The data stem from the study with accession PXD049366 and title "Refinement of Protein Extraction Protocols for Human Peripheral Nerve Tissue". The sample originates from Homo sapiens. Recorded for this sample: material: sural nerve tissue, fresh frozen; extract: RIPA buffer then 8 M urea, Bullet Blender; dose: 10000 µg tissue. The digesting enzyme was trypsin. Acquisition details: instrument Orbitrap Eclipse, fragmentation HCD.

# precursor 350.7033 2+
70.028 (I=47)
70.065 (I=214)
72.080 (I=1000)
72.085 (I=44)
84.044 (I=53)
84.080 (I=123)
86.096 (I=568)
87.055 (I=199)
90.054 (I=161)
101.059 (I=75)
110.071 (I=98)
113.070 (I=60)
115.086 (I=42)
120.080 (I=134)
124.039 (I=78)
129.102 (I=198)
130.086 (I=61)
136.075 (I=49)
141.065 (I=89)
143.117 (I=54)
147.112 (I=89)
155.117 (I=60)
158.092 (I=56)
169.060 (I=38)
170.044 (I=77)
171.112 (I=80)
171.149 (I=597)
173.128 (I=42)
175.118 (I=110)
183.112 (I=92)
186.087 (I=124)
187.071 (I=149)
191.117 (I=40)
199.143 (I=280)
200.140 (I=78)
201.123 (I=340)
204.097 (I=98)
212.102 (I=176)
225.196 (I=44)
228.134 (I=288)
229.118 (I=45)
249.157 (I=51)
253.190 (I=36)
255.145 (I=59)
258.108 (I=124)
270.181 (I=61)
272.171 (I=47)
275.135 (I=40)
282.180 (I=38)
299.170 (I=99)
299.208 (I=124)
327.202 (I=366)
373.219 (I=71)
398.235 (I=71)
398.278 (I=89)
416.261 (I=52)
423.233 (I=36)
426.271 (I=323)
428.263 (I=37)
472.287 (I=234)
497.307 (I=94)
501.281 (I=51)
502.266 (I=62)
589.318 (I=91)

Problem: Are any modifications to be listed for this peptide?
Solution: No, nothing to report.

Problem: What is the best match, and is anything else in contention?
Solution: VVAGVANA
Probability: 0.99
Other possibilities: none close

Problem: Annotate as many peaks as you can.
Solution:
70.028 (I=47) [?]
70.065 (I=214) [?]
72.080 (I=1000) [immonium V]
72.085 (I=44) [?]
84.044 (I=53) [?]
84.080 (I=123) [?]
86.096 (I=568) [?]
87.055 (I=199) [immonium N]
90.054 (I=161) [y1]
101.059 (I=75) [?]
110.071 (I=98) [?]
113.070 (I=60) [?]
115.086 (I=42) [?]
120.080 (I=134) [?]
124.039 (I=78) [?]
129.102 (I=198) [?]
130.086 (I=61) [?]
136.075 (I=49) [?]
141.065 (I=89) [?]
143.117 (I=54) [?]
147.112 (I=89) [?]
155.117 (I=60) [?]
158.092 (I=56) [?]
169.060 (I=38) [?]
170.044 (I=77) [?]
171.112 (I=80) [?]
171.149 (I=597) [a2]
173.128 (I=42) [?]
175.118 (I=110) [?]
183.112 (I=92) [?]
186.087 (I=124) [y2-H2O]
187.071 (I=149) [y2-NH3]
191.117 (I=40) [?]
199.143 (I=280) [b2]
200.140 (I=78) [?]
201.123 (I=340) [?]
204.097 (I=98) [y2]
212.102 (I=176) [?]
225.196 (I=44) [?]
228.134 (I=288) [internal VAG]
229.118 (I=45) [?]
249.157 (I=51) [?]
253.190 (I=36) [?]
255.145 (I=59) [?]
258.108 (I=124) [y3-NH3]
270.181 (I=61) [b3]
272.171 (I=47) [?]
275.135 (I=40) [y3]
282.180 (I=38) [?]
299.170 (I=99) [internal AGVA]
299.208 (I=124) [a4]
327.202 (I=366) [b4]
373.219 (I=71) [?]
398.235 (I=71) [?]
398.278 (I=89) [a5]
416.261 (I=52) [?]
423.233 (I=36) [?]
426.271 (I=323) [b5]
428.263 (I=37) [?]
472.287 (I=234) [?]
497.307 (I=94) [b6]
501.281 (I=51) [?]
502.266 (I=62) [y6]
589.318 (I=91) [?]